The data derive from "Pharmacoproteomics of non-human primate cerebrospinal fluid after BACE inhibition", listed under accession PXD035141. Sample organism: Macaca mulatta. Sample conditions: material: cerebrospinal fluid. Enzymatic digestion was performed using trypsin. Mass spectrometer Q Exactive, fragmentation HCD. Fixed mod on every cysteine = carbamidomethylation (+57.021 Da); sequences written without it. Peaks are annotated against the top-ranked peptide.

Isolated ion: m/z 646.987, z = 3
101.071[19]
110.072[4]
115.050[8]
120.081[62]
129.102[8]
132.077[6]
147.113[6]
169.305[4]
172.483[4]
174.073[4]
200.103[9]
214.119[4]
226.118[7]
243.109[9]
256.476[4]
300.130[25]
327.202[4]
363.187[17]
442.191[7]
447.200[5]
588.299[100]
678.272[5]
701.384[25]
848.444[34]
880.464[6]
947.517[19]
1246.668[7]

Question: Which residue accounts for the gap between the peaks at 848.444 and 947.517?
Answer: A difference of 99.073 is observed; it matches valine (V), residue mass 99.068.

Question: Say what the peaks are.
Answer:
588.299 → y_5
120.081 → imm F
848.444 → y_7
701.384 → y_6
300.130 → b_3
947.517 → y_8
101.071 → imm Q
363.187 → y_3
243.109 → b_2
115.050 → b_1
129.102 → y_1-H2O
226.118 → int(PQ)
442.191 → int(PQTD)
147.113 → y_1
447.200 → b_4

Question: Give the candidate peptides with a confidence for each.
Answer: (+43.01)-AQGFTEDSIVFLPQTDK
Confidence: very likely
Next best: none